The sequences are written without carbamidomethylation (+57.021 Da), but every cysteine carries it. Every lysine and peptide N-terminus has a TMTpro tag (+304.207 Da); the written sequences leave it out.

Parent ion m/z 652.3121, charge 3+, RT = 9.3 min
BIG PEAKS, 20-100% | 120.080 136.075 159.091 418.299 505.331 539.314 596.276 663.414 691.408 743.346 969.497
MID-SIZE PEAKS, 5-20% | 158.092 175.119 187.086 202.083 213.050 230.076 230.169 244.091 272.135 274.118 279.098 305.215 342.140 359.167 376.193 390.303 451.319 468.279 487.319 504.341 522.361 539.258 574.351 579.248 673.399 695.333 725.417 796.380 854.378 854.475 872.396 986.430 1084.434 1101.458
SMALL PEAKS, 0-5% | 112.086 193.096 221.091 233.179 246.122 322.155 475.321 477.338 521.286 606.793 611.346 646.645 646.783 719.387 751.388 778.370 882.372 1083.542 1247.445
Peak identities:
112.086,Imm-R-NH3
120.080,Imm-F
136.075,Imm-Y
158.092,y1-NH3
159.091,Imm-W
175.119,y1
193.096,int GY-CO
202.083,int SN
221.091,int GY
230.076,int DN
244.091,int NE
246.122,int SW-CO
272.135,y2-NH3
274.118,int SW
279.098,int YD
305.215,cleaved tag
359.167,y3-NH3
376.193,y3
390.303,a1
418.299,b1
477.338,a2
487.319,b2-H2O
505.331,b2
539.258,y4
579.248,y5-NH3
596.276,y5
646.645,prec-NH3^3+
663.414,a3
673.399,b3-H2O
691.408,b3
743.346,y6
854.378,y7-H2O
854.475,b4
872.396,y7
969.497,b5
986.430,y8
1083.542,b6
1084.434,y9-NH3
1101.458,y9
Proposed sequence: ISWYDNEFGYSNR
Match probability: 99%
Could also be: -
PTMs: only the fixed ones
Calculated monoisotopic mass: 1953.9182 Da
Intensity explained: 81%
Backbone bonds with an ion: 11 of 12
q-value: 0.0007
From protein: Glyceraldehyde-3-phosphate dehydrogenase (GAPDH, P04406)
Residues: 311-323
Termini: one end was not made by the enzyme
Stretches of unproven order: S11-N12

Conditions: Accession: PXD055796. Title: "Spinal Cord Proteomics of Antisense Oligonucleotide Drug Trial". The biological material was derived from Homo sapiens. Recorded for this sample: run type: fraction series; material: spinal cord tissue; extract: high-pH reversed-phase peptide fraction; fraction: 87. For digestion, trypsin was used. Spectra were recorded on Orbitrap Astral using HCD fragmentation.